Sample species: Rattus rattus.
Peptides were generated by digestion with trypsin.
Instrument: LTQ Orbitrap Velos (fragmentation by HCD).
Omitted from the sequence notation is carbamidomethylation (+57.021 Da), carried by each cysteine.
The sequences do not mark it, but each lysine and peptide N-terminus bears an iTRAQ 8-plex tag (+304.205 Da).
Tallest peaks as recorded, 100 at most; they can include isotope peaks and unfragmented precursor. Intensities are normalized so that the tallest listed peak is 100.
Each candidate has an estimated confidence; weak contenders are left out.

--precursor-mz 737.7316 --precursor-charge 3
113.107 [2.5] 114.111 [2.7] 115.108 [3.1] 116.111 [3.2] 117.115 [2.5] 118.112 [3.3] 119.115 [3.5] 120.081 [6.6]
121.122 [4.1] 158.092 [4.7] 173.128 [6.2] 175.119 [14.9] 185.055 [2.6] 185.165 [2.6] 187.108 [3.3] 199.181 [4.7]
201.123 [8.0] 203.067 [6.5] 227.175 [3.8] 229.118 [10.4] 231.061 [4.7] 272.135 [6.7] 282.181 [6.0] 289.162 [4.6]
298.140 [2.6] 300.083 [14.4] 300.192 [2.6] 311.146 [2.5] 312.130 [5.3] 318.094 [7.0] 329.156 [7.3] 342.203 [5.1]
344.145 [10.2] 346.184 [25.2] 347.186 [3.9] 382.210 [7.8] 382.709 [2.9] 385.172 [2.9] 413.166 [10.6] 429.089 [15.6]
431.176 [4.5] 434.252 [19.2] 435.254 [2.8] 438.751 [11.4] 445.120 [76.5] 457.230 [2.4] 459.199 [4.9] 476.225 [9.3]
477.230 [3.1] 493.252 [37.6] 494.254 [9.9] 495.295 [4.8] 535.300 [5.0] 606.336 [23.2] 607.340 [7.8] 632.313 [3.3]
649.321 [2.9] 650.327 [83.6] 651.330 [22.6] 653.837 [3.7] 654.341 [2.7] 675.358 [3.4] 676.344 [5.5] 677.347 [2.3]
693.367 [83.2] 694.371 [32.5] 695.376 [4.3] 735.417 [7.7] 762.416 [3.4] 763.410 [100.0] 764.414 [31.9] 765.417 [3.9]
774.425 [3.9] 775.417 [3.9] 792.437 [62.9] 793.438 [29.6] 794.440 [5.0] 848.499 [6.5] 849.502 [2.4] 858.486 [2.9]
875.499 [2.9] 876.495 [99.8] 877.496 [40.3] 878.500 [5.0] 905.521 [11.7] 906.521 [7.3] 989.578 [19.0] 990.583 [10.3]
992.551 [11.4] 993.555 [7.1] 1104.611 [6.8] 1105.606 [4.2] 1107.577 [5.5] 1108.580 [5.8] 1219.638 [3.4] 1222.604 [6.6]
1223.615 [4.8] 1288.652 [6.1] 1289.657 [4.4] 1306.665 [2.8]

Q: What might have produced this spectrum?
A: ETDLLLDDSLVSLFGNR
Estimated confidence: confident

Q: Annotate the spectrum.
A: 113.107 [reporter ion], 114.111 [reporter ion], 115.108 [reporter ion], 116.111 [reporter ion], 117.115 [reporter ion], 118.112 [reporter ion], 119.115 [reporter ion], 121.122 [reporter ion], 158.092 [y1-NH3+], 173.128 [int SL-CO], 175.119 [y1+], 185.055 [int DS-H2O], 187.108 [int VS], 199.181 [int LL-CO], 201.123 [int SL], 203.067 [int DS], 227.175 [int LL], 229.118 [int DL], 231.061 [int DD], 272.135 [y2-NH3+], 282.181 [int SLV-H2O], 289.162 [y2+], 300.083 [int DDS-H2O], 300.192 [int SLV], 318.094 [int DDS], 329.156 [y3-NH3+], 342.203 [int DLL], 344.145 [int LDD], 346.184 [y3+], 347.186 [y3+ 13C], 431.176 [int LDDS], 434.252 [b1+], 435.254 [b1+ 13C], 457.230 [int LLDD], 476.225 [y4-NH3+], 477.230 [y4-NH3+ 13C], 493.252 [y4+], 494.254 [y4+ 13C], 535.300 [b2+], 606.336 [y5+], 607.340 [y5+ 13C], 632.313 [b3-H2O+], 650.327 [b3+], 651.330 [b3+ 13C], 675.358 [y6-H2O+], 676.344 [y6-NH3+], 677.347 [y6-NH3+ 13C], 693.367 [y6+], 694.371 [y6+ 13C], 695.376 [y6+ 13C2], 735.417 [a4+], 763.410 [b4+], 764.414 [b4+ 13C], 765.417 [b4+ 13C2], 774.425 [y7-H2O+], 775.417 [y7-NH3+], 792.437 [y7+], 793.438 [y7+ 13C], 794.440 [y7+ 13C2], 848.499 [a5+], 849.502 [a5+ 13C], 858.486 [b5-H2O+], 876.495 [b5+], 877.496 [b5+ 13C], 878.500 [b5+ 13C2], 905.521 [y8+], 906.521 [y8+ 13C], 989.578 [b6+], 990.583 [b6+ 13C], 992.551 [y9+], 993.555 [y9+ 13C], 1104.611 [b7+], 1105.606 [b7+ 13C], 1107.577 [y10+], 1108.580 [y10+ 13C], 1219.638 [b8+], 1222.604 [y11+], 1223.615 [y11+ 13C], 1288.652 [b9-H2O+], 1289.657 [b9-H2O+ 13C], 1306.665 [b9+]

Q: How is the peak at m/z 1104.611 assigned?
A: The annotation at m/z 1104.611 is b7+, which stands for the first 7 residues (ETDLLLD), charge 1+.